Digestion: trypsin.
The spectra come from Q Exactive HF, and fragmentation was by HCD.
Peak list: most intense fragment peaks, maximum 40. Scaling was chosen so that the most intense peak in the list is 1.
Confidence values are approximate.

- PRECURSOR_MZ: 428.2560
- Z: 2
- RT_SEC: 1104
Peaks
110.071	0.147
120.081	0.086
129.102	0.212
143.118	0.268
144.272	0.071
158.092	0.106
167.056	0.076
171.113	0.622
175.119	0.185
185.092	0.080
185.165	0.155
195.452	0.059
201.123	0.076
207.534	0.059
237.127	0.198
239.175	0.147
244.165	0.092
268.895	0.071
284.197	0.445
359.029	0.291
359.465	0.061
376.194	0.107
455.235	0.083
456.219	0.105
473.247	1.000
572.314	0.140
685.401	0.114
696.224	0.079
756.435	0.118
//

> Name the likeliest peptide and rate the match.
VALVPSGGR - very high

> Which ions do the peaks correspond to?
ion	m/z
y5	473.247
b2	171.113
b3	284.197
a2	143.118
y5++	237.127
y1	175.119
y6	572.314
y8	756.435
y7	685.401
y4	376.194
y1-NH3	158.092
y5-NH3	456.219
y5-H2O	455.235
internal-PS	185.092

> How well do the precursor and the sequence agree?
The error is +0.1 ppm relative to the theoretical m/z of 428.2560.

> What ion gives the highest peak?
Identity of m/z 473.247: y5 - the last 5 residues (PSGGR), charge 1+.

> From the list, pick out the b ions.
b2 and b3.

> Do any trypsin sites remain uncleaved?
Missed cleavages: none.